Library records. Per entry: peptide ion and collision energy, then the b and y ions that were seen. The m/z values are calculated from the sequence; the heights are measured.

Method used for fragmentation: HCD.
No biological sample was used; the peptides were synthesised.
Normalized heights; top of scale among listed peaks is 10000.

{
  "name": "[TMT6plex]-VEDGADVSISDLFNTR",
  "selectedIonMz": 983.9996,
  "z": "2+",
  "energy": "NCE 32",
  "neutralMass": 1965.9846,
  "mz": [175.119,329.239,458.281,573.308,630.330,650.362,701.367,816.394,852.421,915.462,1002.494,1052.537,1115.578,1151.605,1266.632,1317.637,1394.691,1509.718,1638.761],
  "y": [1428,3572,2856,10000,714,10000,1428,7144,1428,2142,1428,2142,714,5000,714,4285,5713,1428,1428],
  "assignment": ["y1","b1","b2","b3","b4","y5","b5","b6","y7","b7","b8","y9","b9","y10","y11","b11","y13","y14","y15"]
}

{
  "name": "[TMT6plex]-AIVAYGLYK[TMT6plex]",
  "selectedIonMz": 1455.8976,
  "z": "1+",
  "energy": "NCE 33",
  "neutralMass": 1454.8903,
  "mz": [301.207,376.276,414.291,513.360,539.339,584.397,652.423,709.445,747.460,804.482,872.508,917.566,943.545,1042.613,1080.629,1155.698],
  "y": [3401,6001,6499,7900,6201,10000,2700,6802,5601,7500,5400,6499,5400,2900,3301,1600],
  "assignment": ["b1","y1","b2","b3","y2","b4","y3","y4","b5","b6","y5","b7","y6","y7","b8","y8"]
}

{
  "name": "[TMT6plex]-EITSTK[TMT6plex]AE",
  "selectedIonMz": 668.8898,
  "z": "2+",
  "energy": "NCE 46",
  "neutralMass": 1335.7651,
  "mz": [359.213,472.297,559.845,573.345,576.355,660.377,677.403,761.424,764.435,865.483,978.567],
  "y": [10000,2900,300,2100,1000,1400,1000,700,900,1100,500],
  "assignment": ["b1","b2","b6 2+","b3","y3","b4","y4","b5","y5","y6","y7"]
}

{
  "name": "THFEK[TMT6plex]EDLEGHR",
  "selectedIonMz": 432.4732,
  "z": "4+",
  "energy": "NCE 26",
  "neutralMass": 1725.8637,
  "mz": [156.593,175.119,185.103,239.114,249.625,306.167,312.178,363.680,369.199,372.856,386.182,436.745,447.904,496.926,498.242,501.266,515.225,558.780,606.830,611.326,615.322,671.352,679.843,708.354,726.353,855.396],
  "y": [800,2100,1700,5200,600,1200,900,200,8501,200,900,2900,600,2900,6099,1400,200,10000,1700,1100,3401,600,400,300,800,300],
  "assignment": ["y2 2+","y1","y3 2+","b2","y4 2+","y5 2+","y2","y6 2+","y3","b7 3+","b3","b5 2+","y9 3+","y10 3+","y4","b6 2+","b4","b7 2+","y8 2+","y5","b8 2+","y9 2+","b9 2+","b10 2+","y6","y7"]
}

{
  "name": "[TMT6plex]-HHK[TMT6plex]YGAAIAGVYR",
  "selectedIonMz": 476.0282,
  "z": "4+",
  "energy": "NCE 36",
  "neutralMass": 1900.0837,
  "mz": [175.119,252.648,283.158,287.853,338.182,342.208,361.215,367.229,384.894,408.573,431.277,437.251,494.272,504.288,512.808,541.319,565.309,576.838,612.356,668.898,678.393,699.409,749.430,820.468,877.489,1040.552],
  "y": [2500,1899,100,2400,1300,1100,7202,3501,5698,1899,2900,800,6401,500,600,2600,10000,7402,6899,400,1700,200,1000,300,600,400],
  "assignment": ["y1","b2 2+","y5 2+","b3 3+","y2","b4 3+","b5 3+","b1","b6 3+","b7 3+","b3 2+","y3","y4","b2","b4 2+","b5 2+","y5","b6 2+","b7 2+","b8 2+","y6","y11 2+","y7","y8","y9","y10"]
}

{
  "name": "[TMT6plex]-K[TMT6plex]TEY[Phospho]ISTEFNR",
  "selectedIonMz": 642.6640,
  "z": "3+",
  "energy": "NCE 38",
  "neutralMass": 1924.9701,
  "mz": [175.119,289.162,294.218,344.742,409.263,436.230,530.778,565.273,587.320,587.428,630.836,666.321,681.360,745.881,753.353,817.518,819.415,866.437,876.437,1109.466,1238.509,1339.557],
  "y": [10000,1700,5098,2600,8901,7002,7100,1700,4199,800,2400,1899,1500,5200,4900,300,1200,1899,5098,1200,300,1100],
  "assignment": ["y1","y2","b1 2+","b2 2+","b3 2+","y3","b4 2+","y4","b5 2+","b1","b6 2+","y5","b7 2+","b8 2+","y6","b3","b9 2+","y7","b10 2+","y8","y9","y10"]
}

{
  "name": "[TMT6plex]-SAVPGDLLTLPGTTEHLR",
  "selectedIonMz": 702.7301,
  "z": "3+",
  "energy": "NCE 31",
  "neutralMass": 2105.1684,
  "mz": [175.119,425.262,455.741,487.308,512.283,756.409,813.421,869.493,910.474,982.577,1023.558,1083.625,1124.606,1196.709],
  "y": [200,200,3101,3501,200,3899,700,2900,10000,200,700,700,1600,400],
  "assignment": ["y1","y3","y8 2+","b3","y9 2+","b6","y7","b7","y8","b8","y9","b9","y10","b10"]
}

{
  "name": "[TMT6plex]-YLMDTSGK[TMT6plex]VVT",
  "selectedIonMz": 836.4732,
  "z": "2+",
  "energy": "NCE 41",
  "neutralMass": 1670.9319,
  "mz": [393.234,506.318,637.358,675.460,677.876,727.410,732.482,752.385,776.944,819.514,853.433,920.561,940.465,997.486,1035.588,1166.629,1279.713],
  "y": [10000,6099,2900,900,5098,1801,1200,9102,600,1300,1700,2300,1300,1200,900,900,900],
  "assignment": ["b1","b2","b3","y4","b8 2+","b9 2+","y5","b4","b10 2+","y6","b5","y7","b6","b7","y8","y9","y10"]
}

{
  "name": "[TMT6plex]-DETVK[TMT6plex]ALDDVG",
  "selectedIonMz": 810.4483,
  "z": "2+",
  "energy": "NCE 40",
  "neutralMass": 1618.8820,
  "mz": [175.108,345.197,474.240,516.310,551.829,575.287,608.371,665.885,674.356,723.398,772.932,946.541,1031.614,1045.609,1146.657,1275.699],
  "y": [100,9800,7402,7500,4600,9399,1700,6299,6001,10000,400,2100,500,300,400,300],
  "assignment": ["y2","b1","b2","b5 2+","b6 2+","b3","b7 2+","b8 2+","b4","b9 2+","b10 2+","y7","b5","y8","y9","y10"]
}

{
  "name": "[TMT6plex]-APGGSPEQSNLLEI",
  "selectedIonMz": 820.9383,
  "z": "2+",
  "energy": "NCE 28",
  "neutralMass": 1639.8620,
  "mz": [261.145,301.207,374.229,512.303,599.335,825.430,953.489,1040.521,1042.542,1154.564,1267.648,1340.669,1380.732],
  "y": [769,5385,1154,385,10000,3462,3462,1923,385,3462,4230,769,1923],
  "assignment": ["y2","b1","y3","b4","b5","b7","b8","b9","y9","b10","b11","y13","b12"]
}

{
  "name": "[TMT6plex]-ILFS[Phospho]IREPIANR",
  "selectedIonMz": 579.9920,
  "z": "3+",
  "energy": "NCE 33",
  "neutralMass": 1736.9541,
  "mz": [175.119,285.672,289.162,343.254,360.199,428.243,456.338,473.283,484.785,520.299,570.336,603.407,699.378],
  "y": [2200,800,200,1300,600,1000,1000,200,10000,200,4199,500,1600],
  "assignment": ["y1","y5 2+","y2","b1","y3","y7 2+","b2","y4","y8 2+","b6 2+","y5","b3","y6"]
}

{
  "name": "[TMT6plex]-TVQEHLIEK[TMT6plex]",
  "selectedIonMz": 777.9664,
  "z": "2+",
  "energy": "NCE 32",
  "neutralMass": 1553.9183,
  "mz": [331.218,376.276,430.286,505.318,558.345,618.402,687.387,731.486,824.446,868.545,937.530,1050.615,1125.646,1179.657,1224.715],
  "y": [3799,10000,5298,4399,2500,4800,4299,3201,4399,4199,2900,2400,1400,2600,1700],
  "assignment": ["b1","y1","b2","y2","b3","y3","b4","y4","b5","y5","b6","b7","y7","b8","y8"]
}

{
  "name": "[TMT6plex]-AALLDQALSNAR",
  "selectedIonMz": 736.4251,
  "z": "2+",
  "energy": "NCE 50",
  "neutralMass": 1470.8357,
  "mz": [175.119,246.156,301.207,360.199,372.244,447.231,485.328,560.315,598.413,631.352,713.440,759.411,841.498,874.438,912.535],
  "y": [5498,1400,9502,600,10000,800,8599,400,3000,300,5000,1300,1100,100,300],
  "assignment": ["y1","y2","b1","y3","b2","y4","b3","y5","b4","y6","b5","y7","b6","y8","b7"]
}

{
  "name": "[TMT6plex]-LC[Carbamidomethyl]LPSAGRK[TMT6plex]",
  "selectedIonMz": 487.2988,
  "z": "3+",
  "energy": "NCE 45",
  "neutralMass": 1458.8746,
  "mz": [295.203,330.721,343.254,374.237,376.276,422.764,479.306,503.285,532.377,542.810,559.321,616.369,660.435,713.422,747.467,800.454,844.520,871.491,928.512,957.604,1117.635],
  "y": [200,300,4600,100,4099,1200,400,10000,100,200,900,4099,200,300,500,800,3501,200,500,500,600],
  "assignment": ["y3 2+","y4 2+","b1","y5 2+","y1","y6 2+","y7 2+","b2","y2","b8 2+","y8 2+","b3","y4","b4","y5","b5","y6","b6","b7","y7","y8"]
}